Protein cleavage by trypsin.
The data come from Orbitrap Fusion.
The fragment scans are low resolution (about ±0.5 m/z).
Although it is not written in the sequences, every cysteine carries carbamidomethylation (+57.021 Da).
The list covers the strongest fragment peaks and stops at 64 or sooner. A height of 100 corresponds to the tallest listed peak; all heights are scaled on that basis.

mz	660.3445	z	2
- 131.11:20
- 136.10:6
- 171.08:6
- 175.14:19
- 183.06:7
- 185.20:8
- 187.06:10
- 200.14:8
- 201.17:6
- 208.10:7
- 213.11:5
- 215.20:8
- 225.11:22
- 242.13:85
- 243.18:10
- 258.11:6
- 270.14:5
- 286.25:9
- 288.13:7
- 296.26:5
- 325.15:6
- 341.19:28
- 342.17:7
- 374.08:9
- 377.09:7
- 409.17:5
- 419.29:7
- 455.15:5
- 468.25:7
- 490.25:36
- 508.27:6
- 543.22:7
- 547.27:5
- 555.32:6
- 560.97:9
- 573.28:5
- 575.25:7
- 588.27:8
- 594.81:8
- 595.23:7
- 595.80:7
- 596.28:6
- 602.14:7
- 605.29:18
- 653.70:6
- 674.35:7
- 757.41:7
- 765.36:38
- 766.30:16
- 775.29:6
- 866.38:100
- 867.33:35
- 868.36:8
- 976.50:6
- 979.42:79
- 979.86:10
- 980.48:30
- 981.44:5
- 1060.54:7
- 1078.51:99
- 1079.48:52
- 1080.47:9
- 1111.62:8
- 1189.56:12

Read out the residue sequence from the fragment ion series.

Precursor m/z 660.3445 at 2+ works out to 1318.674 Da neutral mass.

y-ion ladder, read starting at the C-terminus, from H2O plus a proton (19.018):
y1 175.14: +156.12 = R
y2 288.13: +112.99 = L/I
y3 419.29: +131.16 = M
y4 490.25: +70.96 = A
y5 605.29: +115.04 = D
y6 765.36: +160.07 = C(+57.02)
y7 866.38: +101.02 = T
y8 979.42: +113.04 = L/I
y9 1078.51: +99.09 = V
Intact peptide (MH+) less the final y ion: 241.17 = perhaps K/Q + L/I (order unknown)

b ladder from the N-terminus, baseline proton = 1.007:
b2 242.13: +241.12 = perhaps K/Q + L/I (order unknown)
b3 341.19: +99.06 = V
b5 555.32: +214.13 = perhaps D + V, or L/I + T (order unknown)

These steps get as far as [241.12]VLTCDAMLR, leaving the gaps open. L stands for leucine or isoleucine, which have the same mass.

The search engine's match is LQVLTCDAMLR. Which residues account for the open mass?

241.12: LQ, 241.143 by calculation
Peptide mass: 1318.674 Da (calculated).

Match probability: 99%
Peak identities: 175.14 = y1+; 288.13 = y2+; 419.29 = y3+; 490.25 = y4+; 605.29 = y5+; 765.36 = y6+; 866.38 = y7+; 979.42 = y8+; 1078.51 = y9+; 242.13 = b2+; 341.19 = b3+; 555.32 = b5+; 270.14 = y2-H2O+; 588.27 = y5-NH3+; 374.08 = y6-H2O++; 1060.54 = y9-H2O+; 1189.56 = y10-NH3+; 225.11 = b2-NH3+; 766.30 = y6+ M+1; 867.33 = y7+ M+1; 1079.48 = y9+ M+1